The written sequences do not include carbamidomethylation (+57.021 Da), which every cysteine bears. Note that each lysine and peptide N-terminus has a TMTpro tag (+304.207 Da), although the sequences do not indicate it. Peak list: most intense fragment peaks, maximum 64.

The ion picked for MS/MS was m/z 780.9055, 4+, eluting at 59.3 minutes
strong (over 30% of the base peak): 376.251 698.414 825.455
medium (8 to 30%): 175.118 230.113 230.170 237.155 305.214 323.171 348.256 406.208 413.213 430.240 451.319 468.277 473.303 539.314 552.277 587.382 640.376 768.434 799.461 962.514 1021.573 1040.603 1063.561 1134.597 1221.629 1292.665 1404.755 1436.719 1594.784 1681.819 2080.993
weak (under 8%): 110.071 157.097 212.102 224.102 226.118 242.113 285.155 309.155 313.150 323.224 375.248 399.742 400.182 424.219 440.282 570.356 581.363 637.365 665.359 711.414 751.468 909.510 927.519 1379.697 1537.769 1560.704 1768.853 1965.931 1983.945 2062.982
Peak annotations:
b1: 376.251
y9: 825.455
b4: 698.414
y4: 430.240
y6: 640.376
y10: 962.514
y11: 1063.561
b2: 473.303
y24: 2080.993
y13: 1221.629
y16: 1436.719
y18: 1594.784
b5: 799.461
internal PPQ: 323.171
tag ion: 305.214
internal QT: 230.113
internal PPQTQ: 552.277
y12: 1134.597
b7: 1040.603
y19: 1681.819
y4-NH3: 413.213
y1: 175.118
y8: 768.434
a1: 348.256
y14: 1292.665
b3: 570.356
b6-H2O: 909.510
internal PSG: 242.113
b6: 927.519
y20: 1768.853
internal PSGA: 313.150
y15: 1379.697
y23: 1983.945
internal PSG-H2O: 224.102
imm H: 110.071
internal PPQT: 424.219
y24-H2O: 2062.982
internal PPQTQL: 665.359
y23-H2O: 1965.931
y7: 711.414
y17: 1537.769
internal PQ: 226.118
internal QT-H2O: 212.102
internal PSGAS: 400.182
Candidate: APPQTQLPSGASSGTGSASATHGGAPLPGTR (very high, 99%)
Elemental formula: C125[13C]7H215N39[15N]2O46
Explained intensity: 77%
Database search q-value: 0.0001
Source protein: Large proline-rich protein BAG6 (Bag6, Q9Z1R2)
Location: 88-118
Taxon: Mus musculus
Precursor neutral mass: 3119.593 Da
Residues the ladder does not order: S9-A11, P26-L27, P28-T30

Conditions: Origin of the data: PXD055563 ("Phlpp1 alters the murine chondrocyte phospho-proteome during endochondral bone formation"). This one is from Mus musculus. The peptides come from proteins digested with trypsin. Which instrument? Orbitrap Fusion Lumos.